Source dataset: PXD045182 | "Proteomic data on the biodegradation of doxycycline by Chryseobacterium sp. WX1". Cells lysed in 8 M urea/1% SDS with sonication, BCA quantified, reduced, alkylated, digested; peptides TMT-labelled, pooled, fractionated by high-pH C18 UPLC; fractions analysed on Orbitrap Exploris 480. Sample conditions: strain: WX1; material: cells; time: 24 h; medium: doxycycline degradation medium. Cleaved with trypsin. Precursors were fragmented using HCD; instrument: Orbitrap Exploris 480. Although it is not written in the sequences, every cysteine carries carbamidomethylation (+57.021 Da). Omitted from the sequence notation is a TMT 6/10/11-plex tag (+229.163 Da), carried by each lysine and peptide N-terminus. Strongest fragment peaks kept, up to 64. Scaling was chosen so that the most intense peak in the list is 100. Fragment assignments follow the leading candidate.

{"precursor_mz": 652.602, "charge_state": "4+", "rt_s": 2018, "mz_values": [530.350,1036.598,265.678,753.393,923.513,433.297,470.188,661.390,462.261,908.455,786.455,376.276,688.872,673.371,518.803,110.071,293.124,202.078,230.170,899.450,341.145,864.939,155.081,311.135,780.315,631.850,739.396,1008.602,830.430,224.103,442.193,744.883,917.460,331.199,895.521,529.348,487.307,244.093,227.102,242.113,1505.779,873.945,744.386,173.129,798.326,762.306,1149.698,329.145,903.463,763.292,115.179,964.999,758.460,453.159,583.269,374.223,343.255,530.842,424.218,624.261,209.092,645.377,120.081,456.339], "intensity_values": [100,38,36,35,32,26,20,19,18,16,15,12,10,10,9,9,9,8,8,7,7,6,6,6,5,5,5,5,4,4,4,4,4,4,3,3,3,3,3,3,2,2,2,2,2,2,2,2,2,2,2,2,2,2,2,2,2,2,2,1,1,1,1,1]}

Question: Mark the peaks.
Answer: 376.276: y1, 433.297: y2, 530.350: y3, 265.678: y3²⁺, 661.390: y4, 331.199: y4²⁺, 374.223: b2, 487.307: b3, 673.371: b5, 786.455: b6, 923.513: b7, 462.261: b7²⁺, 1036.598: b8, 518.803: b8²⁺, 631.850: b10²⁺, 688.872: b11²⁺, 1505.779: b12, 753.393: b12²⁺, 830.430: b14²⁺, 873.945: b15²⁺, 917.460: b16²⁺, 744.386: b12-H2O²⁺, 744.883: b12-NH3²⁺, 864.939: b15-H2O²⁺, 908.455: b16-H2O²⁺, 964.999: b17-H2O²⁺, 645.377: a5, 758.460: a6, 895.521: a7, 1008.602: a8, 155.081: internal-PG, 209.092: internal-PE-H2O, 224.103: internal-PGS-H2O, 227.102: internal-PE, 242.113: internal-PGS, 244.093: internal-EN, 329.145: internal-PGSS, 341.145: internal-PEN, 470.188: internal-PENE, 624.261: internal-PENEPG, 110.071: Imm-H, 230.170: tag ion

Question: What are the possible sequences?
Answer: SGIGEIHIPENEPGSSIMPGK
Estimated probability: 0.99
Runners-up: nothing close

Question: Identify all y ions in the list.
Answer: y1, y2, y3 and y4.